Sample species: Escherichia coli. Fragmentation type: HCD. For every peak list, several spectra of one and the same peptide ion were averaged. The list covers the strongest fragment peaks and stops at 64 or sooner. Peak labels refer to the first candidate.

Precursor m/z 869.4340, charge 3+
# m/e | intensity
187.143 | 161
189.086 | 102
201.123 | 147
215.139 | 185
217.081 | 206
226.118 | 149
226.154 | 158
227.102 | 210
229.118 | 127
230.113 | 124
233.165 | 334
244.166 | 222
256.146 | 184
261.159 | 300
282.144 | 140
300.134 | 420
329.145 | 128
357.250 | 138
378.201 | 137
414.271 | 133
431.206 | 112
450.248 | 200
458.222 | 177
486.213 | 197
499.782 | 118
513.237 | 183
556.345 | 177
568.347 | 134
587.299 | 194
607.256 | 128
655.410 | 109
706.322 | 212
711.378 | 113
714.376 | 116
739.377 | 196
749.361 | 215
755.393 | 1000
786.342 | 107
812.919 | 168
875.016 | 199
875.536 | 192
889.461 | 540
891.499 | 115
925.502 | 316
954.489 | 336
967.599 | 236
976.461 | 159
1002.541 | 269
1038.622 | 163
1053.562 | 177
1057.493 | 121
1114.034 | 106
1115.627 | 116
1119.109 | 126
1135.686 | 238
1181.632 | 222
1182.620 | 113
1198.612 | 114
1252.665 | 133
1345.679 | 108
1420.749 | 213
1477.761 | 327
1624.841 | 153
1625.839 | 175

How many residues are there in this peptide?
Peptide length = 24 residues.

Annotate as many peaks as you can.
ion	m/z
y4	450.25
y5	587.30
y7	755.39
y7 2+	378.20
y9	925.50
y10	1053.56
y11	1181.63
y12	1252.67
y14	1420.75
y15	1477.76
y15 2+	739.38
y16	1624.84
y16 2+	812.92
y18 2+	954.49
a3	226.15
GPA internal	226.12
PWF internal	431.21
y11 isotope	1182.62
y16 isotope	1625.84

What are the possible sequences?
GVPVC[+57.0215]WPWFGPAAQQGLPAHGFAR
Assignment confidence: 99%

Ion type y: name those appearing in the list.
y4, y5, y7, y9, y10, y11, y12, y14, y15, y16 and y18.